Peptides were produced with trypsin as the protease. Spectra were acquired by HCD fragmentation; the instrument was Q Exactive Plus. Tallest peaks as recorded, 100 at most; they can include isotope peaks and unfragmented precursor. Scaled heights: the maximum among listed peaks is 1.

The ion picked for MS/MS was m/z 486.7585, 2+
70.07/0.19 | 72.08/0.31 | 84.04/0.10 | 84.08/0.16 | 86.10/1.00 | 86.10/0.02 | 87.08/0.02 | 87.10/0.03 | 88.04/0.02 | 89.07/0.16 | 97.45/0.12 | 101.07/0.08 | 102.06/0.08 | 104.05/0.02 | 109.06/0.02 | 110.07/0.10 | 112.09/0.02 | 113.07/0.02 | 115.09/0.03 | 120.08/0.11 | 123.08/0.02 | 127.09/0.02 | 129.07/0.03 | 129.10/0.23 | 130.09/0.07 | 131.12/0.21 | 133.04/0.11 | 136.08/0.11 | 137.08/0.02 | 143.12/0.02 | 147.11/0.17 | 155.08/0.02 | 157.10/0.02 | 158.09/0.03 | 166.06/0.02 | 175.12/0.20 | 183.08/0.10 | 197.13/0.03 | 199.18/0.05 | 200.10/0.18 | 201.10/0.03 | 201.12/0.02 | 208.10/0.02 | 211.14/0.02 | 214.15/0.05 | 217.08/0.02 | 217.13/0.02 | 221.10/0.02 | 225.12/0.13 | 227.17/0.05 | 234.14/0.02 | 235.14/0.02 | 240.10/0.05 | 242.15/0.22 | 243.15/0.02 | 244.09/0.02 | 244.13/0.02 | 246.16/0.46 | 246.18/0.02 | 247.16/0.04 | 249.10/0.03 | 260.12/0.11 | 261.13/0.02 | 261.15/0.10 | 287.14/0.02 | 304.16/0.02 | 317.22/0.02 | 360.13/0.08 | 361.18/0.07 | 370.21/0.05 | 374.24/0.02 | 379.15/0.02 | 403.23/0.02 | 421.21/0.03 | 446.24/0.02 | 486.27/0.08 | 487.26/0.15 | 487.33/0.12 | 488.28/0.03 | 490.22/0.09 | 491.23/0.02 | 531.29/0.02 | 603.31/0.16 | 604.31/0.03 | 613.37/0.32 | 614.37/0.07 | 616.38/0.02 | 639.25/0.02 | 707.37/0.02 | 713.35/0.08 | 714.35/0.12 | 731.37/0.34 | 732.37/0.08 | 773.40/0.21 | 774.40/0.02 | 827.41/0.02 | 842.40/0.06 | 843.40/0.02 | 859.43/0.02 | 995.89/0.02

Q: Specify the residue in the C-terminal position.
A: Arginine, written R.

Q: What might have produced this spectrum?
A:
- LQQIQ[Deamidated]DAR	confident

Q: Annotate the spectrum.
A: 86.10: Imm-L/I | 246.16: y2 | 731.37: y6 | 242.15: b2 | 175.12: y1 | 603.31: y5 | 225.12: b2-NH3 | 714.35: y6-NH3 | 84.04: Imm-Q-NH3 | 490.22: y4 | 732.37: y6 13C | 713.35: y6-H2O | 101.07: Imm-Q | 361.18: y3 | 842.40: y7-NH3 | 370.21: b3 | 214.15: a2 | 247.16: y2 13C | 87.10: Imm-L/I 13C | 421.21: y7-H2O++ | 158.09: y1-NH3 | 604.31: y5 13C | 859.43: y7 | 112.09: Imm-R-NH3 | 843.40: y7-NH3 13C | 88.04: Imm-D | 243.15: b2 13C | 491.23: y4 13C

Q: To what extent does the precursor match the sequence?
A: The expected m/z is 486.7591, making the error -1.2 ppm.

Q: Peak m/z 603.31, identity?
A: Ion y5 is the peak at m/z 603.31: the last 5 residues (IQDAR), charge 1+.

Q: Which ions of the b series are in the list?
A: b2 and b3.

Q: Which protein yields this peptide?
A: Protein rogdi homolog (Rogdi, Q3TDK6), residues 110 to 117.